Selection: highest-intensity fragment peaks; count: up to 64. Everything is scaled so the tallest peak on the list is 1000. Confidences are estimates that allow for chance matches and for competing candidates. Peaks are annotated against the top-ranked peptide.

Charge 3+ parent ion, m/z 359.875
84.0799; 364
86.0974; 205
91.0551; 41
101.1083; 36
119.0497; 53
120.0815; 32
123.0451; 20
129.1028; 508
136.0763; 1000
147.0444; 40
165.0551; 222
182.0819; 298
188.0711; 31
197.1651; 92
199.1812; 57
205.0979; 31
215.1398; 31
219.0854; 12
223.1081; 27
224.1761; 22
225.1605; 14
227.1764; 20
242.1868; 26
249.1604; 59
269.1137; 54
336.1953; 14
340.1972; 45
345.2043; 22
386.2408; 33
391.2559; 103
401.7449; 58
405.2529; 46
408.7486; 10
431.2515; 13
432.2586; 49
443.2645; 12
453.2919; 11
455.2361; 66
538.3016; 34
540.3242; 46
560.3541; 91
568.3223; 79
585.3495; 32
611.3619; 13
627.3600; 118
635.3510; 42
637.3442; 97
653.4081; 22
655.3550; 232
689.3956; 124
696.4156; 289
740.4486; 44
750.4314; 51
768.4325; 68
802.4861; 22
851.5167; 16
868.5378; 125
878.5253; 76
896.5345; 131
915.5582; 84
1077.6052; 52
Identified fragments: 84.0799 = immonium K-NH3 | 86.0974 = immonium L/I | 101.1083 = a_1 | 136.0763 = immonium Y | 182.0819 = y_1 | 224.1761 = b_2-H2O | 225.1605 = b_2-NH3 | 242.1868 = b_2 | 269.1137 = y_2 | 340.1972 = b_7-NH3^2 | 386.2408 = b_4 | 405.2529 = b_8^2 | 443.2645 = b_5 | 538.3016 = y_4 | 635.3510 = y_5 | 696.4156 = b_7 | 868.5378 = a_9 | 878.5253 = b_9-H2O | 896.5345 = b_9 | 1077.6052 = precursor
Suggested sequence: KISGGPRISY - 99%
Modified residues: none
Elemental formula: C48H80N14O14
Calculated monoisotopic mass: 1076.5978 Da
Share of listed intensity explained: 51%
Protein: Melanoma-associated antigen 6 (MAGEA6, P43360)
Position in protein: 292-301
Protein's organism: Homo sapiens
Observed mass: 1076.603 Da
Order not fixed by the main ion series: K1-I2, S3-G4
Probable second peptide in the scan: YLLEKSRAV (3+, m/z 360.21): 432.2586 = y_4 | 560.3541 = y_5 | 689.3956 = y_6 | 915.5582 = y_8

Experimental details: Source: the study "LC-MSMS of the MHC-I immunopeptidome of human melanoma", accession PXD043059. The specimen is from Homo sapiens. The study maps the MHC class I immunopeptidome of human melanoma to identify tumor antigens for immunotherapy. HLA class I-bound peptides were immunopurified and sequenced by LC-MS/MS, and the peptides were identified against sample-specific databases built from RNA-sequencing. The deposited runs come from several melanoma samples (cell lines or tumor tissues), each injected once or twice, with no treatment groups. Sample details: extract: MHC class I immunoprecipitated peptides. Protease treatment was omitted before the peptides were measured. Measured on orbitrap.